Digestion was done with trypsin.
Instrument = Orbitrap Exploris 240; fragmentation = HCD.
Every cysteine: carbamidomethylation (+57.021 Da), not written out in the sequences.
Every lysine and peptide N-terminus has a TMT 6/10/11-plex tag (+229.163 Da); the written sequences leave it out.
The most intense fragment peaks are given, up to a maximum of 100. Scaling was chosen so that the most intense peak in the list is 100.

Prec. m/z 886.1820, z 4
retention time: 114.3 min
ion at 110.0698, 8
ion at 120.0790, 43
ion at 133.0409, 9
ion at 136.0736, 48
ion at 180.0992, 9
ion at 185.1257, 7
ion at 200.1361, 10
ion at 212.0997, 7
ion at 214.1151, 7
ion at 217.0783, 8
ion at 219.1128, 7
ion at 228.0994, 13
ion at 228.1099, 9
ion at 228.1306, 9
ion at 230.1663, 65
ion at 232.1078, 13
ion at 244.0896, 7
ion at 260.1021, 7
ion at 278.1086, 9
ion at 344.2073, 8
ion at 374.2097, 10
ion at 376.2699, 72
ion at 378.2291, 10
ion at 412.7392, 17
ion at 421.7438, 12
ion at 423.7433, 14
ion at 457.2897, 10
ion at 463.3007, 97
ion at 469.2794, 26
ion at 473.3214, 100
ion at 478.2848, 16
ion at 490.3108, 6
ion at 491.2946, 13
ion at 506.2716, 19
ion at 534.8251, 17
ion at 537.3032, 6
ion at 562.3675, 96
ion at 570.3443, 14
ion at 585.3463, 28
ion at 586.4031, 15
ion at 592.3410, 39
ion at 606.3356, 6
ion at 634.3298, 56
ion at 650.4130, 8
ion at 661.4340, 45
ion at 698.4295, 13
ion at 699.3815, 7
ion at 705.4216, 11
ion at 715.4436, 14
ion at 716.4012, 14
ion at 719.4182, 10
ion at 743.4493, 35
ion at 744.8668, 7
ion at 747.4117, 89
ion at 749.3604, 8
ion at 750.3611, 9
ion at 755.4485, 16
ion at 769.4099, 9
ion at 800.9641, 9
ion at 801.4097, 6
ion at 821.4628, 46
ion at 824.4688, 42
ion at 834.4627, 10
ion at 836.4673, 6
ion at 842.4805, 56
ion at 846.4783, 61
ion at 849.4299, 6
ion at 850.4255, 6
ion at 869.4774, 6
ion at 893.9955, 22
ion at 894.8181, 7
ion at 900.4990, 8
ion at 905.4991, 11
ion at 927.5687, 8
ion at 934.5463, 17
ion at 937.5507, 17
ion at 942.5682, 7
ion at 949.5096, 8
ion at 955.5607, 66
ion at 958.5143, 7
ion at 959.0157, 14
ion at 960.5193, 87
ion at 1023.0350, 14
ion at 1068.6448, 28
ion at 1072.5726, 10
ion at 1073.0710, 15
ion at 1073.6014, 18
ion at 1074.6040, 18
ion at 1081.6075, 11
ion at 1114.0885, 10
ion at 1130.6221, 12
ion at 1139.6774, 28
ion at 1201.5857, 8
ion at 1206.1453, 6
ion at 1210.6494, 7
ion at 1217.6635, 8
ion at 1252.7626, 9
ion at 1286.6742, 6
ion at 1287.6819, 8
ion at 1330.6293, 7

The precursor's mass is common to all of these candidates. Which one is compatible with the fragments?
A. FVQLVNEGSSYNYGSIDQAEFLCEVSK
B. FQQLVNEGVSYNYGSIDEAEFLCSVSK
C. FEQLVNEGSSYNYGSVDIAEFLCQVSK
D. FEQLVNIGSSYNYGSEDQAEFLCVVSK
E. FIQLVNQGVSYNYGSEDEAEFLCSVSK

D; FEQLVNIGSSYNYGSEDQAEFLCVVSK. b and y ion matches: 3 for A, 3 for B, 8 for C, 16 for D and 3 for E.

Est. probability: 99%
Ion assignments:
120.0790  imm F
133.0409  imm C(cam)
136.0736  imm Y
200.1361  internal NI-28
214.1151  internal VN
217.0783  internal SE
228.1306  internal NI
230.1663  cleaved tag
232.1078  internal CV-28
244.0896  internal DQ
260.1021  internal CV
278.1086  internal YN
376.2699  y1
463.3007  y2
506.2716  b2
562.3675  y3
606.3356  a3
634.3298  b3
661.4340  y4
719.4182  a4
747.4117  b4
821.4628  y5
846.4783  b5
934.5463  y6
960.5193  b6
1073.6014  b7
1074.6040  b7 iso1
1081.6075  y7
1130.6221  b8
1210.6494  y8
1217.6635  b9
1286.6742  b10-18
1287.6819  b10-18 iso1